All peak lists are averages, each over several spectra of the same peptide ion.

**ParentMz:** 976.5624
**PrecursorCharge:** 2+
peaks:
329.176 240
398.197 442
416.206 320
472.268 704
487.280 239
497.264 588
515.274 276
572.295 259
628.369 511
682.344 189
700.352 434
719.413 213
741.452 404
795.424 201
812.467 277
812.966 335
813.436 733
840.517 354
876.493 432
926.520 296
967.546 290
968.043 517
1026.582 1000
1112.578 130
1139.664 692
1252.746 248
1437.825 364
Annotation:
* 329.18 = b_3+
* 398.20 = b_4-H2O+
* 416.21 = b_4+
* 472.27 = y_4+
* 487.28 = a_5+
* 497.26 = b_5-H2O+
* 515.27 = b_5+
* 572.30 = b_6+
* 628.37 = y_5+
* 682.34 = b_7-H2O+
* 700.35 = b_7+
* 719.41 = y_13++
* 741.45 = y_6+
* 795.42 = b_8-H2O+
* 812.47 = y_15++
* 812.97 = y_15++ isotope
* 813.44 = b_8+
* 840.52 = y_7+
* 876.49 = y_16++
* 926.52 = b_9+
* 967.55 = parent-H2O++
* 968.04 = parent-NH3++
* 1026.58 = y_9+
* 1112.58 = b_11+
* 1139.66 = y_10+
* 1252.75 = y_11+
* 1437.83 = y_13+
Potential peptides: {"SLQSVGQIIGEVLRPLDK": 0.99}
Calculated mass: 1951.1102 Da | Explained intensity: 100% | Bonds covered: 12 of 17

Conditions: The sample derives from Zea mays. The technique used to fragment the peptides was CID.